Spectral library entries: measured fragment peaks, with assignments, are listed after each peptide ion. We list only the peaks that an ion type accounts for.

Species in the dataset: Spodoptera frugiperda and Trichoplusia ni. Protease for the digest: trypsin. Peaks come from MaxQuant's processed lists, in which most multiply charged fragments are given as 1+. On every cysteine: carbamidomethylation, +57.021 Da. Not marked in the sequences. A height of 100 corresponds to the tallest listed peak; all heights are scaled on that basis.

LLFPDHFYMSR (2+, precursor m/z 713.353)
120.081 <13.67> "Imm-F"
175.119 <2.17> "y1"
199.181 <20.21> "a2"
227.176 <17.31> "b2"
556.258 <9.03> "y4"
703.324 <18.90> "y5"
840.381 <31.37> "y6"
955.407 <5.08> "y7"
1034.458 <3.33> "y8-H2O"
1052.462 <100.00> "y8"
1199.532 <36.47> "y9"
Match confidence: 0.99

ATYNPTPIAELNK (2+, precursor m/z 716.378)
129.102 <5.42> "y1-H2O"
136.076 <49.24> "Imm-Y"
145.097 <5.01> "a2"
147.112 <3.50> "y1"
171.112 <3.51> "internal-PT-CO"
173.092 <5.09> "b2"
199.109 <4.96> "internal-PT"
237.126 <2.85> "internal-TY-CO"
250.119 <5.18> "internal-YN-CO"
261.155 <3.72> "y2"
265.119 <3.21> "internal-TY"
278.113 <23.75> "internal-YN"
318.144 <19.49> "b3-H2O"
374.241 <5.33> "y3"
392.732 <10.48> "y7++"
411.226 <14.63> "internal-PIAE"
450.196 <4.07> "b4"
491.783 <2.78> "y9++"
503.286 <4.54> "y4"
574.322 <14.44> "y5"
609.327 <4.18> "internal-PTPIAE"
784.458 <75.03> "y7"
885.504 <16.64> "y8"
964.554 <9.26> "y9-H2O"
965.535 <3.25> "y9-NH3"
982.561 <100.00> "y9"
1096.608 <17.48> "y10"
Match confidence: 0.99

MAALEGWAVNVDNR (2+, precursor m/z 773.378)
175.090 <8.48> "a2"
185.129 <5.67> "internal-AL"
203.085 <33.28> "b2"
274.123 <56.74> "b3"
289.162 <29.05> "y2"
387.211 <4.56> "b4"
617.299 <27.71> "y5"
716.367 <23.43> "y6"
787.400 <55.47> "y7"
973.482 <21.25> "y8"
1030.508 <100.00> "y9"
1141.544 <6.94> "y10-H2O"
1142.529 <5.57> "y10-NH3"
1159.556 <85.11> "y10"
1272.645 <14.05> "y11"
Match confidence: 0.99